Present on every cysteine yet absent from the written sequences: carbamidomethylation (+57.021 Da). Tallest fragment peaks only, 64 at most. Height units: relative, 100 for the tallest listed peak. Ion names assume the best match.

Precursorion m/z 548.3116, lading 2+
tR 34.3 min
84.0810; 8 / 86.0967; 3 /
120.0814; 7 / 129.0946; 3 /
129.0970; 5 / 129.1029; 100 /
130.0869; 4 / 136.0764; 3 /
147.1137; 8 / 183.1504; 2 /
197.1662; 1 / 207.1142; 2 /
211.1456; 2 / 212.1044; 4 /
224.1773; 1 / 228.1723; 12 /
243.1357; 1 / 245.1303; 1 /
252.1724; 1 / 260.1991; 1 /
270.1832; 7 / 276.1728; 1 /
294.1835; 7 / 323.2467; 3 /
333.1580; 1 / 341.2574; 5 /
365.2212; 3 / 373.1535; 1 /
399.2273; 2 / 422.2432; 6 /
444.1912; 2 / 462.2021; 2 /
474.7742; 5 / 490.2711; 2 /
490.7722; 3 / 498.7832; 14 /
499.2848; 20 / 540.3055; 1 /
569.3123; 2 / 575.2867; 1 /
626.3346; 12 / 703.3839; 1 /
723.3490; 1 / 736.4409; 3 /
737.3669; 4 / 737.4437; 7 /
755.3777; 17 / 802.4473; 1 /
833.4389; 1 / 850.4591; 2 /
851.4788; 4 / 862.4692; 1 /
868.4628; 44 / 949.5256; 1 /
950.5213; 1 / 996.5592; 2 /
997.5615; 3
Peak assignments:
y1 +K	147.1137
y2 +F	294.1835
y3 +A	365.2212
y4 +G	422.2432
y5 +F	569.3123
y6 +G	626.3346
y7 +E	755.3777
y8 +L	868.4628
y9 +K	996.5592
y9 2+	498.7832
b2 +VK	228.1723
b3 +L	341.2574
b8	802.4473
b9 +F	949.5256
y1-H2O	129.1029
y1-NH3	130.0869
y2-H2O	276.1728
y7-H2O	737.3669
y8-H2O	850.4591
y9-NH3 2+	490.2711
b2-NH3	211.1456
b3-H2O	323.2467
internal-LE	243.1357
internal-GFGA	333.1580
immonium K-NH3	84.0810
immonium L/I	86.0967
immonium F	120.0814
b9 13C	950.5213
Sequence: VKLEGFGAFK
How sure: very high, 99%
Could also be: none in contention
Mods: none | Chemical formula: C53H82N12O13 | Matched intensity: 75% | Backbone bonds with an ion: 9 of 9 | Neutral mass: 1094.609 Da

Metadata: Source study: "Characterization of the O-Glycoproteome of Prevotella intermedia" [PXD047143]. Sample source (organism): Prevotella intermedia ATCC 25611 = DSM 20706. Sample details: strain: ATCC 25611. The protease here was trypsin. These spectra were measured on Orbitrap Fusion Lumos.